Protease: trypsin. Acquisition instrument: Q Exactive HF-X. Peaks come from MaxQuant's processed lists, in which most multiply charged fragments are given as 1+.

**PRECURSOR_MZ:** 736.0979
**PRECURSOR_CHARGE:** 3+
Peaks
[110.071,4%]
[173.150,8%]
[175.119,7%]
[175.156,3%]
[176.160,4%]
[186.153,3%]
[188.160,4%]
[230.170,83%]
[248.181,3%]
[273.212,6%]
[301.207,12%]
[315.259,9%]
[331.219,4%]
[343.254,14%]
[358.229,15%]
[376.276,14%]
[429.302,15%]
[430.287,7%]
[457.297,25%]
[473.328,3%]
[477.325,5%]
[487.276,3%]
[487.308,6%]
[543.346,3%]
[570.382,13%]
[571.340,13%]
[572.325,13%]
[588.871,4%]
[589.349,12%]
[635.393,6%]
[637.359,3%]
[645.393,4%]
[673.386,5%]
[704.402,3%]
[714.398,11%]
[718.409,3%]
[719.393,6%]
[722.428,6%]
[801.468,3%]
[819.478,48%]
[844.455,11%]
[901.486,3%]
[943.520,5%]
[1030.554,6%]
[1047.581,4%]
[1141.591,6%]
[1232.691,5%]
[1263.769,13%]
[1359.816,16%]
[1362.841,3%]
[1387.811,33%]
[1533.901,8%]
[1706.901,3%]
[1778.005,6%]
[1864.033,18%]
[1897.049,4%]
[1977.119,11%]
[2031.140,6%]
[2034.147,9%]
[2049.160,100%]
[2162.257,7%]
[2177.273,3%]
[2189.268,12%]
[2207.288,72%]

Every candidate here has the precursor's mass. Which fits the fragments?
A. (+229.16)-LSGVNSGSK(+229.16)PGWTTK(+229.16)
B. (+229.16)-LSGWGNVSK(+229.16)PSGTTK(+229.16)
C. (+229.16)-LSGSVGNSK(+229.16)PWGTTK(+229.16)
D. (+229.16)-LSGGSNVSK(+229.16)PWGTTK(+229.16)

B, sequence (+229.16)-LSGWGNVSK(+229.16)PSGTTK(+229.16).

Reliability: 99%
Fragment ions:
230.170 → tag ion
315.259 → a1
343.254 → b1
376.276 → y1
430.287 → b2
477.325 → y2
487.308 → b3
588.871 → y7^2
635.393 → y4
645.393 → a4
673.386 → b4
722.428 → y5
801.468 → y6-H2O
819.478 → y6
844.455 → b6
943.520 → b7
1030.554 → b8
1263.769 → y8
1359.816 → a9
1362.841 → y9
1387.811 → b9
1533.901 → y11
1864.033 → y14